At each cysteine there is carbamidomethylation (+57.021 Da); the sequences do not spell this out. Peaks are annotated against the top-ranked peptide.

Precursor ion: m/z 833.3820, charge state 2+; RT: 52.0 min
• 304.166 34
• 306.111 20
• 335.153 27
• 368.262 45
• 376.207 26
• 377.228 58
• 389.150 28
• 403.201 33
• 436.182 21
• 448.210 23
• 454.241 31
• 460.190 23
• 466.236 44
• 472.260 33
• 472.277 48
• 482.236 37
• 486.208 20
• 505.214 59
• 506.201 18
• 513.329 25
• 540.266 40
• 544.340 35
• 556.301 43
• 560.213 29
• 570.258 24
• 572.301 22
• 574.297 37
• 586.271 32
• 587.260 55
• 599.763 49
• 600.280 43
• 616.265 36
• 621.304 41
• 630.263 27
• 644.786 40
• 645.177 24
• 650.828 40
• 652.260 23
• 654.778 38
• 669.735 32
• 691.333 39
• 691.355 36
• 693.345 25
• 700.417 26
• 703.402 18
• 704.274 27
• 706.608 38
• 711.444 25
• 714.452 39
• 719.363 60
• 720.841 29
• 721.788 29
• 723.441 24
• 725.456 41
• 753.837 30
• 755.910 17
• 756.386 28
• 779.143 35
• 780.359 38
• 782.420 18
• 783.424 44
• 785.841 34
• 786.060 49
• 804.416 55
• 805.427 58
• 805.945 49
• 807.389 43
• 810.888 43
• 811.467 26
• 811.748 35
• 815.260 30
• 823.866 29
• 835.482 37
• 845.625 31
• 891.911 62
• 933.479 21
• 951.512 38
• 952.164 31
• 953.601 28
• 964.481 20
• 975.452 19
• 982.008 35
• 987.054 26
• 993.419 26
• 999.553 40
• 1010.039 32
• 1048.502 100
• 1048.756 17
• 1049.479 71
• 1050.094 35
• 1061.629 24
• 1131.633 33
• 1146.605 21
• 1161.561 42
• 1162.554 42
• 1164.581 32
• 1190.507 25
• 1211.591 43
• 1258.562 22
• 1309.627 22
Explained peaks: 335.15 (y2 +CR), 691.33 (y5 +ENL), 804.42 (y6 +I), 1048.50 (y8 +DE), 1161.56 (y9 +I), 505.21 (b5), 975.45 (b9), 600.28 (b6-H2O)
Best candidate: GGNEFIDEIENLCR [about even]
Precursor neutral mass: 1664.749 Da

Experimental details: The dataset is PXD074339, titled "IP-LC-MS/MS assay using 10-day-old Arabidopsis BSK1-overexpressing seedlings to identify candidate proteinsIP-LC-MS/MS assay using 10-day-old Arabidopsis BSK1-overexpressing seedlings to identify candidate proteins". Sample species: Arabidopsis thaliana. The study seeks proteins that interact with the kinase BSK1 in Arabidopsis. Sample conditions: material: seedlings; time: 10 days; extract: anti-GFP immunoprecipitation. Protease used: trypsin. Instrument and fragmentation method: timsTOF Pro, CID.